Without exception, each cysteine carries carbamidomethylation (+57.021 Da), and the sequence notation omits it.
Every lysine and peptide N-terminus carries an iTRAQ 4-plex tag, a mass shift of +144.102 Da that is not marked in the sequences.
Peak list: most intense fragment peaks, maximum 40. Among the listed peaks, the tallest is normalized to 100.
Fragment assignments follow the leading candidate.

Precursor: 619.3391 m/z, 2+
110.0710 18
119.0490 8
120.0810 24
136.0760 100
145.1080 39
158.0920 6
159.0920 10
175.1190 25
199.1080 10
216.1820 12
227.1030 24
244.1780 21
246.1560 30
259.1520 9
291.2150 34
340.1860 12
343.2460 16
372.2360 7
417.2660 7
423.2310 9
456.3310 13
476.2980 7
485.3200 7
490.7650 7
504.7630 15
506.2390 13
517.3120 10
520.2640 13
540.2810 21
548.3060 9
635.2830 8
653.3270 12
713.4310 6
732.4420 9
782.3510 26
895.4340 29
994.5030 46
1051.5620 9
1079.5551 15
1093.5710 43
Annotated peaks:
m/z 120.0810: F immonium
m/z 145.1080: cleaved tag
m/z 158.0920: y1-NH3
m/z 175.1190: y1
m/z 216.1820: a1
m/z 244.1780: b1
m/z 246.1560: y2
m/z 343.2460: b2
m/z 456.3310: b3
m/z 506.2390: y4
m/z 635.2830: y5
m/z 732.4420: b5
m/z 782.3510: y6
m/z 895.4340: y7
m/z 994.5030: y8
What it could be:
1. VVLFEMEAR (high, 99%)
Mods: only the fixed ones | Theoretical neutral mass: 1236.6658 Da | Error: -1.8 ppm | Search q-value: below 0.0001 | From protein: Copine-3 (Cpne3, Q8BT60) | Protein positions: 140-148 | Observed mass: 1236.664 Da

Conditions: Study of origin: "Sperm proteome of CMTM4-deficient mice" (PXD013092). The origin of the sample is Mus musculus. Conditions of this sample: material: sperm; itraq mix: Cmtm4 knockout and wild type. The peptides result from digestion with trypsin. Run on Q Exactive.